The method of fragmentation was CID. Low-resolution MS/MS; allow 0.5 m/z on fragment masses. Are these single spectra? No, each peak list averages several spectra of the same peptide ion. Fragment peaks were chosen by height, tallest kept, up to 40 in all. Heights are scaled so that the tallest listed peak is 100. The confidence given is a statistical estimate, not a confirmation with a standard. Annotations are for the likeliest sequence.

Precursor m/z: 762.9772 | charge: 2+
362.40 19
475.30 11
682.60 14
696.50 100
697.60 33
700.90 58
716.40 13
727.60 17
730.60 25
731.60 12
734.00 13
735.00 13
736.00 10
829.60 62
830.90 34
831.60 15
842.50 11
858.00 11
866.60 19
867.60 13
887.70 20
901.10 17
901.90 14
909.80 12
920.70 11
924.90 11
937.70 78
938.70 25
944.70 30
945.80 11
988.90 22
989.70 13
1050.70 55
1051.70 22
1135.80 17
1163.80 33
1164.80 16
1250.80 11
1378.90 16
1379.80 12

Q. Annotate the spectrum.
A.
y4: 362.40
y5: 475.30
y8: 716.40
y9: 829.60
y10: 944.70
b6: 696.50
b8: 866.60
b9: 937.70
b10: 1050.70
b11: 1163.80
b12: 1250.80
b14: 1378.90
b9-NH3: 920.70
a11: 1135.80
b6 isotope: 697.60
b8 isotope: 867.60
b9 isotope: 938.70
y10 isotope: 945.80
b10 isotope: 1051.70
b11 isotope: 1164.80
b14 isotope: 1379.80

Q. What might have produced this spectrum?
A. {"RVIVLDLGALISGAK": 0.99}

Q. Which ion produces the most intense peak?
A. m/z 696.50 is identified as b6, representing the first 6 residues (RVIVLD), charge 1+.